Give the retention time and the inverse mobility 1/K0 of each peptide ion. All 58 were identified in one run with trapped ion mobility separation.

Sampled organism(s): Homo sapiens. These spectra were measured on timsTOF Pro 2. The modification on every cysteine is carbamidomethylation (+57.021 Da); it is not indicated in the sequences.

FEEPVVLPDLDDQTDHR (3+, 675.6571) RT 74.9 min; 1/K0 = 0.930
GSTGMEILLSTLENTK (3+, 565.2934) RT 94.4 min; 1/K0 = 0.887
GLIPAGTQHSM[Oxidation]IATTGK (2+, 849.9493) RT 45.7 min; 1/K0 = 1.152
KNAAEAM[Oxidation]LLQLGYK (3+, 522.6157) RT 59.3 min; 1/K0 = 0.757
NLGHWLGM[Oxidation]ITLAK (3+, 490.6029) RT 73.9 min; 1/K0 = 0.791
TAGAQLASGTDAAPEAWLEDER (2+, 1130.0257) RT 74.6 min; 1/K0 = 1.229
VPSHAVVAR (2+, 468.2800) RT 32.7 min; 1/K0 = 0.839
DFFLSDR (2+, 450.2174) RT 64.0 min; 1/K0 = 0.826
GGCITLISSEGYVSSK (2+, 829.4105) RT 63.7 min; 1/K0 = 1.097
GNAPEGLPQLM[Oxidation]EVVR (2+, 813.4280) RT 70.9 min; 1/K0 = 1.077
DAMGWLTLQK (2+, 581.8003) RT 77.8 min; 1/K0 = 0.926
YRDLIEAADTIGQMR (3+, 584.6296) RT 71.5 min; 1/K0 = 0.911
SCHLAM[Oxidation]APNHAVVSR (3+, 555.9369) RT 28.7 min; 1/K0 = 0.881
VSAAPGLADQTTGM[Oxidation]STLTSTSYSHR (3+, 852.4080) RT 54.1 min; 1/K0 = 1.074
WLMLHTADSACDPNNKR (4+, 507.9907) RT 50.7 min; 1/K0 = 0.863
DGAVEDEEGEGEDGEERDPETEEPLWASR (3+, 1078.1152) RT 62.9 min; 1/K0 = 1.064
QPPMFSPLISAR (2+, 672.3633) RT 74.1 min; 1/K0 = 0.991
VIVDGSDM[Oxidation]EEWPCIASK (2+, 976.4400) RT 69.5 min; 1/K0 = 1.180
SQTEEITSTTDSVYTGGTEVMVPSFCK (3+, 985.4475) RT 80.3 min; 1/K0 = 1.186
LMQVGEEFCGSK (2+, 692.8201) RT 56.0 min; 1/K0 = 0.983
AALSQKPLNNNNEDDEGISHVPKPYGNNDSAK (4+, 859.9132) RT 48.2 min; 1/K0 = 1.039
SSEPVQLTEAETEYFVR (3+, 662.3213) RT 78.4 min; 1/K0 = 0.945
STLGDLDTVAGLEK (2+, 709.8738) RT 71.6 min; 1/K0 = 1.018
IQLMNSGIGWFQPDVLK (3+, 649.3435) RT 96.4 min; 1/K0 = 0.915
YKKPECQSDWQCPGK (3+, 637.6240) RT 29.5 min; 1/K0 = 0.864
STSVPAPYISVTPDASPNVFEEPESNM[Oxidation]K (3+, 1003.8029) RT 82.7 min; 1/K0 = 1.060
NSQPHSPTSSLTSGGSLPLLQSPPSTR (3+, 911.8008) RT 69.4 min; 1/K0 = 0.998
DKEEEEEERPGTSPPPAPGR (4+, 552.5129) RT 31.7 min; 1/K0 = 0.927
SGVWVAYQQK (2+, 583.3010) RT 50.7 min; 1/K0 = 0.919
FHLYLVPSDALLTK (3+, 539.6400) RT 83.6 min; 1/K0 = 0.815
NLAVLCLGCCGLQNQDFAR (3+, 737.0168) RT 82.6 min; 1/K0 = 0.978
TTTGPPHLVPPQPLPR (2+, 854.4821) RT 58.8 min; 1/K0 = 1.112
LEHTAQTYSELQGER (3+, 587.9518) RT 38.2 min; 1/K0 = 0.859
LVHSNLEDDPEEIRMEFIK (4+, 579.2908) RT 70.2 min; 1/K0 = 0.894
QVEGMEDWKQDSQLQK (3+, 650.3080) RT 51.2 min; 1/K0 = 0.926
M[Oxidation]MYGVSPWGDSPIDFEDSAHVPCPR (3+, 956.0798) RT 83.2 min; 1/K0 = 1.025
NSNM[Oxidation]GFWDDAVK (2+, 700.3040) RT 58.7 min; 1/K0 = 1.000
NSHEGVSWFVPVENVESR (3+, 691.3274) RT 72.9 min; 1/K0 = 0.891
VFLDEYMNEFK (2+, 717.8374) RT 82.9 min; 1/K0 = 1.037
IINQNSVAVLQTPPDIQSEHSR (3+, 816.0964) RT 62.9 min; 1/K0 = 0.991
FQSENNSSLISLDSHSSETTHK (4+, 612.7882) RT 47.5 min; 1/K0 = 0.897
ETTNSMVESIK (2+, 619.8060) RT 45.2 min; 1/K0 = 0.965
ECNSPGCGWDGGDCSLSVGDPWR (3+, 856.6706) RT 76.0 min; 1/K0 = 0.965
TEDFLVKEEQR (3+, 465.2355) RT 43.7 min; 1/K0 = 0.795
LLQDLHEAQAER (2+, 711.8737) RT 41.4 min; 1/K0 = 1.032
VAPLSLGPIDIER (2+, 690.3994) RT 80.8 min; 1/K0 = 0.992
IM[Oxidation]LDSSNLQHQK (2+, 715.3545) RT 37.1 min; 1/K0 = 1.070
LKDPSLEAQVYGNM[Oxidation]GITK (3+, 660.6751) RT 56.6 min; 1/K0 = 0.921
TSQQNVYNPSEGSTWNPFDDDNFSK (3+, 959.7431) RT 80.4 min; 1/K0 = 1.008
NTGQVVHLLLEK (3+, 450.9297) RT 60.6 min; 1/K0 = 0.830
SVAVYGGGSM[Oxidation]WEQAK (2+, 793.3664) RT 52.9 min; 1/K0 = 1.052
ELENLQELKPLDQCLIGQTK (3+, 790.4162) RT 78.7 min; 1/K0 = 0.953
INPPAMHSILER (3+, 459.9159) RT 57.3 min; 1/K0 = 0.817
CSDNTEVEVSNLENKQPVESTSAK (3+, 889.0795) RT 52.3 min; 1/K0 = 1.005
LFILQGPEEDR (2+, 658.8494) RT 69.2 min; 1/K0 = 0.991
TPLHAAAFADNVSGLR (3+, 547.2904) RT 59.6 min; 1/K0 = 0.866
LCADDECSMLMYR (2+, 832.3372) RT 64.2 min; 1/K0 = 1.086
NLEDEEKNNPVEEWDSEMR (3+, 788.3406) RT 69.2 min; 1/K0 = 0.918